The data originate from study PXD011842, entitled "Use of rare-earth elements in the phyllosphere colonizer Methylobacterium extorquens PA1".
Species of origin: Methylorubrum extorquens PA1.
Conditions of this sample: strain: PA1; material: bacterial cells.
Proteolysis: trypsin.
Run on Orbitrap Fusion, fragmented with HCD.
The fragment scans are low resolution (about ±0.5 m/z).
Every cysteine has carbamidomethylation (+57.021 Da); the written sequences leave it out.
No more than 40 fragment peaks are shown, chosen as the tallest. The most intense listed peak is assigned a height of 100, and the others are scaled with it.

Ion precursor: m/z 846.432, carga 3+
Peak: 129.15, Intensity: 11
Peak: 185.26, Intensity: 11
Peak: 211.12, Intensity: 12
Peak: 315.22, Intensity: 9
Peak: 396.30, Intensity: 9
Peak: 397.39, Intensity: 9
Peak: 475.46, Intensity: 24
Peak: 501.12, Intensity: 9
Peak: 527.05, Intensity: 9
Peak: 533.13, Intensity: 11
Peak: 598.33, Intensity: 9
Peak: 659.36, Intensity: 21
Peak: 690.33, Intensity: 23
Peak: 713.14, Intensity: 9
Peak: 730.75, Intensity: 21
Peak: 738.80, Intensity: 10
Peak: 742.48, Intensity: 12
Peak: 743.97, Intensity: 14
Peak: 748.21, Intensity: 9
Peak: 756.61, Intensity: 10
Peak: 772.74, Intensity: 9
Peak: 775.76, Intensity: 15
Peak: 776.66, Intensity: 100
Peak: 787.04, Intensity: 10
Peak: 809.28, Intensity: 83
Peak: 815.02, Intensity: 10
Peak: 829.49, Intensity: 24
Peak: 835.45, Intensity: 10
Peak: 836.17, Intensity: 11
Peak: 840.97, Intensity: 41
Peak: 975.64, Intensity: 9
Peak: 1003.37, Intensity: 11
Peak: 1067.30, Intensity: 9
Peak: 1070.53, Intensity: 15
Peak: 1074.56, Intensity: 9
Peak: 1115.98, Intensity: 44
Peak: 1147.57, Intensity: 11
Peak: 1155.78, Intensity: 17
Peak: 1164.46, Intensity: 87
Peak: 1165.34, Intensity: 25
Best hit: LPPPKGQLPDDWEDREQTLFR (90%)
Modified residues: none
Formula: C114H173N31O35
Cleavages seen: 6 of 20
Residues whose order the peaks leave open: L1-P2, G6-D10, D11-D14, R15-R21
Fragment annotation: y7^2+ at 475.46, y11^2+ at 748.21, y16^2+ at 1003.37, y17^2+ at 1067.30, y18^2+ at 1115.98, y19^2+ at 1164.46, y19^3+ at 776.66, b2 at 211.12, b5 or y8^2+ at 533.13, y10^2+ or a7 at 690.33